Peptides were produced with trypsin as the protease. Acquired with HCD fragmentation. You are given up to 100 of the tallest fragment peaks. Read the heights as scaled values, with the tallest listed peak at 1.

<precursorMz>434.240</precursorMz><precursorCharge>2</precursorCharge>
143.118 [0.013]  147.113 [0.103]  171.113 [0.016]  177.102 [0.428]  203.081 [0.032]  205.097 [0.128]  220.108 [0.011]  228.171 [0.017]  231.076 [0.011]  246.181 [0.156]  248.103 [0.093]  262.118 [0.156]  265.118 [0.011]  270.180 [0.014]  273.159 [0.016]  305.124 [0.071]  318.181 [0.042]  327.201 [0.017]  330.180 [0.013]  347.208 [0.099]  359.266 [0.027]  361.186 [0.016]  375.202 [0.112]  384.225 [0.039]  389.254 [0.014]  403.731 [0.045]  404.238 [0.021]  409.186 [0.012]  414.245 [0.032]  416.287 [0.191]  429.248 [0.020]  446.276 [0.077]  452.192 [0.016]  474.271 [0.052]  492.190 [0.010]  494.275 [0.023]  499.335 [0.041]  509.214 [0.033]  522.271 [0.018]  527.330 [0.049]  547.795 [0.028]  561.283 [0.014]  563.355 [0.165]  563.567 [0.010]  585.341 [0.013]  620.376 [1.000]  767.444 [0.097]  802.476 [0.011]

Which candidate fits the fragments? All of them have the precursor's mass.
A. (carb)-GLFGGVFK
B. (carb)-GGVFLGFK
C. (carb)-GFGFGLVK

Answer: C

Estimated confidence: 0.99
Assignments:
620.376	y_6
177.102	int. FG-CO
416.287	y_4
563.355	y_5
262.118	int. GFG
246.181	y_2
205.097	int. FG
375.202	int. GFGL
147.113	y_1
767.444	y_7
248.103	b_2
305.124	b_3
318.181	int. FGL
384.225	y_7 2+
509.214	b_5
359.266	y_3
228.171	y_2-H2O
171.113	int. GL
452.192	b_4
270.180	int. GLV
143.118	int. GL-CO
409.186	int. FGFG
220.108	a_2